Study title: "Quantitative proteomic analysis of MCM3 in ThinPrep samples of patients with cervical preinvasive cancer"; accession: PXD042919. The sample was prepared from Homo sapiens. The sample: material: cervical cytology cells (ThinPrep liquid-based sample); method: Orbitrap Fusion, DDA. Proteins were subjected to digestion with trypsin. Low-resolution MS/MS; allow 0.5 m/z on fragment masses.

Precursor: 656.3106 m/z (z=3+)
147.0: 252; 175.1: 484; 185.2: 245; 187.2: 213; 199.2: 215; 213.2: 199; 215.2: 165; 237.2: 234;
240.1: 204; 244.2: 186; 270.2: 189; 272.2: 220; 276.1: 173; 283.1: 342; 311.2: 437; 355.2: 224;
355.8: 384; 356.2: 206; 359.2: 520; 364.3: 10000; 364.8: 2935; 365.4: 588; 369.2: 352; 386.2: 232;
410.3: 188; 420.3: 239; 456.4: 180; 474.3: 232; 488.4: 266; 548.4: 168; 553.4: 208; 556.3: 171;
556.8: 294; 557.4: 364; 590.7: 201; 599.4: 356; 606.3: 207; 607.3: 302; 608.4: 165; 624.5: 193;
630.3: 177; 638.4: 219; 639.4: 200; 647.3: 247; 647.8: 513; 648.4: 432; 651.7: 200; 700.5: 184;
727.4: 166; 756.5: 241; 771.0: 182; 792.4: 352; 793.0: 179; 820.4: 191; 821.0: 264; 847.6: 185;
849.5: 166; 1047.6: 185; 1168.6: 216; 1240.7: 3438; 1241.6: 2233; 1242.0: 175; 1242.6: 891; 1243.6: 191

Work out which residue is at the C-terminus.
Arginine, symbol R.

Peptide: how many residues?
Number of residues: 16.

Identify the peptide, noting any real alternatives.
FYVVAC(cam)DNRDPRDSPR, probability 99%

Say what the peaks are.
175.1 y(1) | 272.2 y(2) | 359.2 y(3) | 474.3 y(4) | 364.3 y(6)++ | 556.8 y(9)++ | 311.2 b(2) | 1240.7 b(10) | 283.1 a(2) | 1241.6 b(10) M+1